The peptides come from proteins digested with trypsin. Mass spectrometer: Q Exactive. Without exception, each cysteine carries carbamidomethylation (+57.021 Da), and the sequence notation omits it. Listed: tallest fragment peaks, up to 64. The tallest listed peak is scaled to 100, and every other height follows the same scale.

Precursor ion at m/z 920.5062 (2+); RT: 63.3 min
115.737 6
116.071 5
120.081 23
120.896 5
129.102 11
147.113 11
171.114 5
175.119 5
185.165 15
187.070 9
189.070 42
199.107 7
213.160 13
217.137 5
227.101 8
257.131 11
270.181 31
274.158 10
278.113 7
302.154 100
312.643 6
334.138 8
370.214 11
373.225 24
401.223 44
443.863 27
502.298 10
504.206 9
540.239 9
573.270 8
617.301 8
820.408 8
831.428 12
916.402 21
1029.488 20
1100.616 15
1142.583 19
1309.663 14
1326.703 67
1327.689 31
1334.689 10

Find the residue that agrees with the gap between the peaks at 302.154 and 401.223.
Observed difference: 99.069. Matching residue: valine (V). Residue mass: 99.068.

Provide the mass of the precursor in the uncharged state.
Computed: 1838.998 Da. Method: (m/z − 1.00728) × 2.

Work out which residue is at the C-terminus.
Lysine, written K.

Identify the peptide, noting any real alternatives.
#1 MGIVLPEGVLNNTNLQK, 99%

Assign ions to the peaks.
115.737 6 unassigned
116.071 5 unassigned
120.081 23 unassigned
120.896 5 unassigned
129.102 11 y1-H2O
147.113 11 y1
171.114 5 internal-GI
175.119 5 unassigned
185.165 15 internal-IV-CO
187.070 9 internal-EG
189.070 42 b2
199.107 7 internal-PE-CO
213.160 13 internal-IV
217.137 5 unassigned
227.101 8 internal-PE
257.131 11 unassigned
270.181 31 internal-GIV
274.158 10 a3
278.113 7 unassigned
302.154 100 b3
312.643 6 unassigned
334.138 8 unassigned
370.214 11 unassigned
373.225 24 a4
401.223 44 b4
443.863 27 unassigned
502.298 10 y4
504.206 9 unassigned
540.239 9 unassigned
573.270 8 unassigned
617.301 8 unassigned
820.408 8 unassigned
831.428 12 y7
916.402 21 unassigned
1029.488 20 unassigned
1100.616 15 y10
1142.583 19 unassigned
1309.663 14 y12-NH3
1326.703 67 y12
1327.689 31 unassigned
1334.689 10 unassigned